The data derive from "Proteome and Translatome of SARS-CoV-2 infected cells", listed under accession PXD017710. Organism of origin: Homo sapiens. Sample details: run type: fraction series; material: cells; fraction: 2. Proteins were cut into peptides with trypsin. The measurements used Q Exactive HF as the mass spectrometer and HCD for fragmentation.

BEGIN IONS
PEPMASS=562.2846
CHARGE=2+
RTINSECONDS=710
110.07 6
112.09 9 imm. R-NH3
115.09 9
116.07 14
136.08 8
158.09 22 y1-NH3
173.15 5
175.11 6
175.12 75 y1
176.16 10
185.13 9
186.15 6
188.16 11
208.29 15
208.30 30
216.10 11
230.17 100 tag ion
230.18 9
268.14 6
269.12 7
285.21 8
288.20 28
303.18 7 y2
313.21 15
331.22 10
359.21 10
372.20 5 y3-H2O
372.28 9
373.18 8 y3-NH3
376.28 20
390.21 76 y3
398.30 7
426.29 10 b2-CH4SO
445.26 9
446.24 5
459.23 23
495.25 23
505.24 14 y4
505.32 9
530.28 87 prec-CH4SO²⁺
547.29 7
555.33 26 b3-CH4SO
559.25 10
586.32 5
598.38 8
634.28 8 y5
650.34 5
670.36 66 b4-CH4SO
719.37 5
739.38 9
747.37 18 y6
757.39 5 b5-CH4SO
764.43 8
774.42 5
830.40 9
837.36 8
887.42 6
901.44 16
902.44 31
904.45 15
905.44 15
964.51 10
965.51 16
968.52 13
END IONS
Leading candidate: [TMT6plex]-M[Oxidation]LEDSQR 99%
Intensity explained: 50%
Bond coverage: 6 of 6
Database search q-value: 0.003
Neutral mass: 1122.555 Da